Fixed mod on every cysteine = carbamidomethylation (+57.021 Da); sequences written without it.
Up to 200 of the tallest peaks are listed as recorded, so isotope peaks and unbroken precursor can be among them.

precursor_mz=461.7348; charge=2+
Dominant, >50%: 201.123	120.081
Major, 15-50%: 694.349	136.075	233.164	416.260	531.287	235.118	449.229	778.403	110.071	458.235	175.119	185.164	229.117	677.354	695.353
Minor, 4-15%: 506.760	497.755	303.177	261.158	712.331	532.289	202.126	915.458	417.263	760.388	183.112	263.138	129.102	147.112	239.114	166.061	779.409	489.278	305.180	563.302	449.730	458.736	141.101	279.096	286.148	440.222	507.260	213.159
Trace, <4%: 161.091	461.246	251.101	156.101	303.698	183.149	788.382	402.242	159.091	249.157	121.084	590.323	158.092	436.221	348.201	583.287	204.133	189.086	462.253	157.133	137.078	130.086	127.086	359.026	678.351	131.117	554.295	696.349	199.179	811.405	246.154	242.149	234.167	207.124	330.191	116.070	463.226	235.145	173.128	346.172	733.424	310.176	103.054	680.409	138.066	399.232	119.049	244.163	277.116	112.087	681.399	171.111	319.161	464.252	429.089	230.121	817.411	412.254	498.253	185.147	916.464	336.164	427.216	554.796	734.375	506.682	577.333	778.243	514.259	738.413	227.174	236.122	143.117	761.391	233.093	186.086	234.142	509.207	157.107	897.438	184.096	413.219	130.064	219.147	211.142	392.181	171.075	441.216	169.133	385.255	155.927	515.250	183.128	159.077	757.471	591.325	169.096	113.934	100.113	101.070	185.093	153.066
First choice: DLYDLGAR - 99%
Matched intensity: 38% | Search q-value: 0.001 | Neutral mass: 921.455 Da
Peak identities: 112.087 imm R-NH3, 136.075 imm Y, 137.078 imm Y iso1, 157.107 y1-H2O, 158.092 y1-NH3, 175.119 y1, 201.123 a2, 202.126 a2 iso1, 229.117 b2, 230.121 b2 iso1, 242.149 internal-LGA, 246.154 y2, 286.148 y3-NH3, 303.177 y3, 392.181 b3, 399.232 y4-NH3, 416.260 y4, 417.263 y4 iso1, 514.259 y5-NH3, 531.287 y5, 532.289 y5 iso1, 694.349 y6, 695.353 y6 iso1
Likely also present: FILPHTSTSGVAR, 3+, precursor 462.59. Ions: 261.158 b2, 402.242 y4, 489.278 y5, 590.323 y6, 677.354 y7, 778.403 y8, 915.458 y9

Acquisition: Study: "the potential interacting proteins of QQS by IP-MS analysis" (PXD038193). Source organism: Arabidopsis thaliana. Conditions of this sample: material: anthers; time: flower stage 12-15; genotype: QQS overexpression (35S:QQS-Flag); extract: anti-FLAG immunoprecipitation. Cleavage enzyme: trypsin. Instrument: LTQ; fragmentation: HCD.